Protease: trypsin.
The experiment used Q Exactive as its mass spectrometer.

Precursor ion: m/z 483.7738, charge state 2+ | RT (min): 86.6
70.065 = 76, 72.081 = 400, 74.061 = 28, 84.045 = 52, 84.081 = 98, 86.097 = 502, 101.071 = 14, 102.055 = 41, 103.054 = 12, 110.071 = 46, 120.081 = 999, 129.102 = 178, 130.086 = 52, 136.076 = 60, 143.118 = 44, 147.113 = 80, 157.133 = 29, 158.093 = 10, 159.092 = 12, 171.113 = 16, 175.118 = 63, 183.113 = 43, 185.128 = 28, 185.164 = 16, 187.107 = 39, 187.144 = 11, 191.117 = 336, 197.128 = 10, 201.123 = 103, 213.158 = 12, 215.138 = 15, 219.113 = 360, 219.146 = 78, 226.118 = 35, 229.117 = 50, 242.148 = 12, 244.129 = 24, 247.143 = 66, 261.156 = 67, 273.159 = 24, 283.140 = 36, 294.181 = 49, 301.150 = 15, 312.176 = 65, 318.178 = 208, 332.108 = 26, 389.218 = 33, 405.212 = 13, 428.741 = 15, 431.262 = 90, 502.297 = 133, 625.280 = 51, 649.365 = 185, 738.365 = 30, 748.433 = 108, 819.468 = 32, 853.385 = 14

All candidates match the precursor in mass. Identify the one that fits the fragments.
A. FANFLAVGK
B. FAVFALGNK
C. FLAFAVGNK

Selected: B, FAVFALGNK. Tally of matched b and y ions: 4 for A, 9 for B and 5 for C.

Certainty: confident
Assigned peaks:
* 72.081 = Imm-V
* 84.081 = Imm-K-NH3
* 86.097 = Imm-L/I
* 120.081 = Imm-F
* 129.102 = y1-H2O
* 130.086 = y1-NH3
* 143.118 = AV-CO internal
* 147.113 = y1
* 157.133 = AL-CO internal
* 171.113 = AV internal
* 185.128 = AL internal
* 191.117 = a2
* 219.113 = b2
* 219.146 = VF-CO internal
* 242.148 = ALG internal
* 244.129 = y2-NH3
* 247.143 = VF internal
* 261.156 = y2
* 301.150 = y3-NH3
* 318.178 = b3
* 389.218 = AVFA internal
* 431.262 = y4
* 502.297 = y5
* 649.365 = b6
* 748.433 = y7
* 819.468 = y8